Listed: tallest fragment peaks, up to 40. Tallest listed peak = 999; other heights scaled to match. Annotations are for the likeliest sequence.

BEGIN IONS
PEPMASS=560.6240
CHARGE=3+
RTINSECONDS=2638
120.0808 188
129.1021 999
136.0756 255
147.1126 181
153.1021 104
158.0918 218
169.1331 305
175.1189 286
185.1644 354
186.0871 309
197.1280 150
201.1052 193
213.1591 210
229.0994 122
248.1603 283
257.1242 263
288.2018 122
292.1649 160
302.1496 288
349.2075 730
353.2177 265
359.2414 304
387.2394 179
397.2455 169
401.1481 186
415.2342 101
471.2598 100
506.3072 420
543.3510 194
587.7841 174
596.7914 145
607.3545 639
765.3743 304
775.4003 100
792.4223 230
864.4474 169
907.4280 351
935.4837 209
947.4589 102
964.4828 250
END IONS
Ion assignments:
175.1189	y1 +R
288.2018	y2 +L
359.2414	y3 +A
506.3072	y4 +F
607.3545	y5 +T
964.4828	y9
596.7914	y11²⁺ +PM
292.1649	b2 +YK
587.7841	b11²⁺
158.0918	y1-NH3
775.4003	y7-NH3
947.4589	y9-NH3
471.2598	b4-NH3
401.1481	internal PMGD
120.0808	immonium F
136.0756	immonium Y
Top hit: YKPVPMGDGQTFALR 98%
Mods: none
Calculated monoisotopic mass: 1678.8501 Da
Precursor error: +0.0 ppm
Intensity explained: 35%
Backbone bonds with an ion: 8 of 14
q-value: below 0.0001
Precursor neutral mass: 1678.850 Da
Residues whose order the peaks leave open: Y1-K2, P3-V4, P5-M6, G7-Q10
Probably mixed in: NAAVGFEIDGK (2+, m/z 560.78): y1 147.1126, b2 186.0871, b3 257.1242, y7 765.3743, y8 864.4474, y9 935.4837

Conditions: The sample was obtained from Maribacter sp. MAR_2009_72. Recorded for this sample: strain: MAR_2009_72 (DSM 29384); material: cells; medium: HaHa_100V with 0.3 g/L casamino acids; treatment: galactose; dose: 2 g/L; time: harvest at OD600 0.25. Protein cleavage by trypsin. For these measurements the instrument was Q Exactive HF and fragmentation was done by HCD.